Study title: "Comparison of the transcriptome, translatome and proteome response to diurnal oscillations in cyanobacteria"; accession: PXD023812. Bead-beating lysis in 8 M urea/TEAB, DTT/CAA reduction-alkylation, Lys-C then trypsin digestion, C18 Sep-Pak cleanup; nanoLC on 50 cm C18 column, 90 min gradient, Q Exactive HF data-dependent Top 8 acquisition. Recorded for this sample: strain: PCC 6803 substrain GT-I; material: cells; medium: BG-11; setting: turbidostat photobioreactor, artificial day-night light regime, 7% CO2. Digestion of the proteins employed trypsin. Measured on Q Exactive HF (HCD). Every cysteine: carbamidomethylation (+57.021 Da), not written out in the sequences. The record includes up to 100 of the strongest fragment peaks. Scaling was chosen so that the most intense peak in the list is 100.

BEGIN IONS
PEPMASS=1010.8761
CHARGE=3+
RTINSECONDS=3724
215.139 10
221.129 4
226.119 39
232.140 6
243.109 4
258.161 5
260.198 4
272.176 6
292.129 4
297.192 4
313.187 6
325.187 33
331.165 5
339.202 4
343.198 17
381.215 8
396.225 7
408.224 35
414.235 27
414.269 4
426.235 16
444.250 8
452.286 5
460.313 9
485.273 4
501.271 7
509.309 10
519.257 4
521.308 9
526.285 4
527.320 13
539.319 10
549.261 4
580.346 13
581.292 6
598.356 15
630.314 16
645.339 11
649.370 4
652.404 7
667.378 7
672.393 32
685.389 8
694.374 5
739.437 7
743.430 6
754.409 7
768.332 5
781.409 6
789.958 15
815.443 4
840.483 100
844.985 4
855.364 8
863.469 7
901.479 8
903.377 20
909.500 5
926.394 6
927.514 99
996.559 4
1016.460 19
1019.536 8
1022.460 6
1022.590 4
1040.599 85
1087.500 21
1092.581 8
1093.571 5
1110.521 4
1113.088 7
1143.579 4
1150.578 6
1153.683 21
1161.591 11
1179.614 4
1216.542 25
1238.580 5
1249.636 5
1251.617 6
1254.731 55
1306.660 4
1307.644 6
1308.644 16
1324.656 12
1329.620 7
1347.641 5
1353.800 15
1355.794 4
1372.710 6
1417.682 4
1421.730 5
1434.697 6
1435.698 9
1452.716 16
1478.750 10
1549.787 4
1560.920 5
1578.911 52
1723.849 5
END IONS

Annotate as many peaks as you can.
260.198 y2; 460.313 y4; 672.393 y6; 743.430 y7; 840.483 y8; 927.514 y9; 1040.599 y10; 1153.683 y11; 1254.731 y12; 1353.800 y13; 1578.911 y15; 789.958 y15^2; 215.139 b2; 343.198 b3; 414.235 b4; 527.320 b5; 598.356 b6; 685.389 b7; 1161.591 b11; 1324.656 b12; 1452.716 b13; 909.500 y9-H2O; 1022.590 y10-H2O; 844.985 y16-H2O^2; 325.187 b3-H2O; 396.225 b4-H2O; 509.309 b5-H2O; 580.346 b6-H2O; 667.378 b7-H2O; 754.409 b8-H2O; 901.479 b9-H2O; 1143.579 b11-H2O; 1434.697 b13-H2O; 1435.698 b13-NH3; 226.119 int QP; 243.109 int NQ; 292.129 int QY; 313.187 int IQA; 426.235 int PQVT; 526.285 int PDTVL; 539.319 int PQVTI; 581.292 int PAPDTV; 652.404 int PQVTIL

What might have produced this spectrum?
TIQALASSFNQYQPQVTILSPAPDTVLK (0.99)

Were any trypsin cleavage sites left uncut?
Zero missed sites.

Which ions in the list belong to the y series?
y2, y4, y6, y7, y8, y9, y10, y11, y12, y13 and y15.